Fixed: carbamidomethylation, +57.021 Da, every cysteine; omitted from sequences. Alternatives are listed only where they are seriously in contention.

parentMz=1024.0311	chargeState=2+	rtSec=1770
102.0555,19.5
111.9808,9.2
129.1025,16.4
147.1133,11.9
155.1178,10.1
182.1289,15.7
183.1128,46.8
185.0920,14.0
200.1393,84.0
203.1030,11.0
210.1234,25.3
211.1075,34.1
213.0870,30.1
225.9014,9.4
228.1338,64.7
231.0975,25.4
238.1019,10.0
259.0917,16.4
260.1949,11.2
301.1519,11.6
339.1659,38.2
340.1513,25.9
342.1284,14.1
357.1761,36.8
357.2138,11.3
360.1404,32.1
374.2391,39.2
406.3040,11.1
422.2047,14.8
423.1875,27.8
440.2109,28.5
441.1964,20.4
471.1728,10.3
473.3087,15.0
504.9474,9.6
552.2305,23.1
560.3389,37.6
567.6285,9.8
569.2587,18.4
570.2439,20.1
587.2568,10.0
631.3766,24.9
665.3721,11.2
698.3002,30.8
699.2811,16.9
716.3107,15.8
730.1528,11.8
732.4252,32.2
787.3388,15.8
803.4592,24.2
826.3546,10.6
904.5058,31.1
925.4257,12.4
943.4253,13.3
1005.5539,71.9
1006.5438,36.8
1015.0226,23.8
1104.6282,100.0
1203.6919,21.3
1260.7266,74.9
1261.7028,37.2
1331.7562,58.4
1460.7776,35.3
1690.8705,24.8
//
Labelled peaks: 102.0555: immonium E, 129.1025: y1-H2O, 147.1133: y1, 185.0920: TT-H2O internal, 200.1393: a2, 203.1030: TT internal, 210.1234: b2-H2O, 211.1075: b2-NH3, 213.0870: ET-H2O internal, 228.1338: b2, 231.0975: ET internal, 259.0917: EE internal, 260.1949: y2, 301.1519: SVN internal, 339.1659: b3-H2O, 340.1513: b3-NH3, 342.1284: ETE-H2O internal, 357.1761: b3, 357.2138: y3-NH3, 360.1404: ETE internal, 374.2391: y3, 440.2109: b4-H2O, 441.1964: b4-NH3, 473.3087: y4, 560.3389: y5, 569.2587: b5-H2O, 570.2439: b5-NH3, 587.2568: b5, 631.3766: y6, 698.3002: b6-H2O, 699.2811: b6-NH3, 716.3107: b6, 732.4252: y7, 787.3388: b7, 803.4592: y8, 826.3546: b8-H2O, 904.5058: y9, 925.4257: b9-H2O, 943.4253: b9, 1005.5539: y10, 1015.0226: precursor-H2O++, 1104.6282: y11, 1203.6919: y12, 1260.7266: y13, 1331.7562: y14, 1460.7776: y15, 1690.8705: y17
Peptide call: QVETEEAGVVTTATASVNLK, very high, 99%
Modified residues: none; Formula: C86H147N23O34; Error: -0.2 ppm; Backbone bonds with an ion: 17 of 19; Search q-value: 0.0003; Organism: Homo sapiens; Order not shown by the fragments: Q1-V2, T4-E5

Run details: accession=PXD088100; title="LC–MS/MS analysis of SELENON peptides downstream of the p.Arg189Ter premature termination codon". Sampled organism(s): Homo sapiens. Experimental condition: strain: HEK293; material: cultured cells; genotype: expressing wild-type SELENON (FLAG-tagged); treatment: sodium selenite; dose: 1 µM; extract: whole-cell lysate, gel-separated. Cleavage enzyme: trypsin. Note that the data were acquired on Q Exactive with HCD fragmentation.